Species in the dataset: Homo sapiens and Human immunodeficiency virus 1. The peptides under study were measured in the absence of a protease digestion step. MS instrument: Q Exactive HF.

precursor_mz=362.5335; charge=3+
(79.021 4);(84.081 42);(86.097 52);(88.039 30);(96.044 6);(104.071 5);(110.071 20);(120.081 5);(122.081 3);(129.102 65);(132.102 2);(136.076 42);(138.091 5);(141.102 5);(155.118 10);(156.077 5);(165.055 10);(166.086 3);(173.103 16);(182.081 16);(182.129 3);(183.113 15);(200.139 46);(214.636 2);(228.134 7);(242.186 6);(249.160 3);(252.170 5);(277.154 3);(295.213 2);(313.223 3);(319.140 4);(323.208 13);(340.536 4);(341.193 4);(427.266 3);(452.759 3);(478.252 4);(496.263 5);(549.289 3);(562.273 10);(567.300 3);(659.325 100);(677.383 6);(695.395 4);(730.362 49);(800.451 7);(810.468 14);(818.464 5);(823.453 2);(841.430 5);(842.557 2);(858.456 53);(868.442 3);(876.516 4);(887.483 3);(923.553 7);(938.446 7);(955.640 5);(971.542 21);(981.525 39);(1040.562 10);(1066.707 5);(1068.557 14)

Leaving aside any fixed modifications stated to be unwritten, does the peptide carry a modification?
No, nothing to report.

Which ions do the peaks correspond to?
182.081 = y1 +Y; 319.140 = y2 +H; 562.273 = y4 +SR; 659.325 = y5 +P; 730.362 = y6 +A; 858.456 = y7 +K; 971.542 = y8 +L; 228.134 = b2 +NL; 427.266 = b4 +KA; 452.759 = b8++; 841.430 = y7-NH3; 887.483 = b8-NH3; 200.139 = a2; 242.186 = LK internal; 313.223 = LKA internal; 341.193 = PSR internal; 478.252 = PSRH internal; 84.081 = immonium K-NH3; 86.097 = immonium L/I; 110.071 = immonium H; 136.076 = immonium Y

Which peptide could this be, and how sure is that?
#1 NLKAPSRHY 0.99